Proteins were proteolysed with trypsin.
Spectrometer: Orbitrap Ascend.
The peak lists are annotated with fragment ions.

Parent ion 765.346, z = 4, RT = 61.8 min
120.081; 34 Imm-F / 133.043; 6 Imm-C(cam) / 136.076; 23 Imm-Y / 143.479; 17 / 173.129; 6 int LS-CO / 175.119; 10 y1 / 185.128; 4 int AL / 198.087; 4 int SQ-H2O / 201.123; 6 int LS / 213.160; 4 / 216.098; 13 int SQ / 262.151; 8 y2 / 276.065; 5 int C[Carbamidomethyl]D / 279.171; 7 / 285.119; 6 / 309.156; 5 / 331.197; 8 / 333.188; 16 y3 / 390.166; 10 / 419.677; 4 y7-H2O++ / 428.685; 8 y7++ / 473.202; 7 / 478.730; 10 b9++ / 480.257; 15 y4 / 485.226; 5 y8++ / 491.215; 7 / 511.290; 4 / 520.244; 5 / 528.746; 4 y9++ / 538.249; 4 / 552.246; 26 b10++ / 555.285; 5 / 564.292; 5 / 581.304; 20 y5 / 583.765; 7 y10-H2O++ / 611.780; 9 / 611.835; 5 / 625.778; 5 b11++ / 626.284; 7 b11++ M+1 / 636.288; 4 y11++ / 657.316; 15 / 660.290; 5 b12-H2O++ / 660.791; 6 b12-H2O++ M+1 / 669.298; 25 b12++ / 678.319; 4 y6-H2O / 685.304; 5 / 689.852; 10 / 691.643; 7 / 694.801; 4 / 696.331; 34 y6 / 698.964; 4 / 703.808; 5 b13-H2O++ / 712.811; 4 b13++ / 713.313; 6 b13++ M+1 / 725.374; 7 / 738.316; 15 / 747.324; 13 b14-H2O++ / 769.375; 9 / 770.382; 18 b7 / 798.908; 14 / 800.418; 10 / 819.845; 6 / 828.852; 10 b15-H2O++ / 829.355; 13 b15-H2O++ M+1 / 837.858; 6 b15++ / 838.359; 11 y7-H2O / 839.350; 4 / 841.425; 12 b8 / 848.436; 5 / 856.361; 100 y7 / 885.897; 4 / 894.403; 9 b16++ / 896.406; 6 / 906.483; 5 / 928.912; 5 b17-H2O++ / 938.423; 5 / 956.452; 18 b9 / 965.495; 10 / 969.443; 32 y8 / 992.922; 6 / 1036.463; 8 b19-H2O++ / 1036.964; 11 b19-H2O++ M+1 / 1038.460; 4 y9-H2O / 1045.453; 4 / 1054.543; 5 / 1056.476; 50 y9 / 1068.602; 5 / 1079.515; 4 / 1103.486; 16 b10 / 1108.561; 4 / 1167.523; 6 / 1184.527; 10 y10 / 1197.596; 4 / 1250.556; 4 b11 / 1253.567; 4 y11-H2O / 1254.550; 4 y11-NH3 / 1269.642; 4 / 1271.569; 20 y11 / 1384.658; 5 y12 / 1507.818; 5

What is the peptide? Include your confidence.
M[Oxidation]STLHALADM[Oxidation]FSSSYLSQSLC[Carbamidomethyl]DTFASR (high, 99%)

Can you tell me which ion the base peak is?
m/z 856.361 is labelled y7, which refers to the last 7 residues (CDTFASR), charge 1+.

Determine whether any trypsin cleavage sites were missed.
Missed sites: 0.

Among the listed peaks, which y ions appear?
y1, y2, y3, y4, y5, y6, y7, y8, y9, y10, y11 and y12.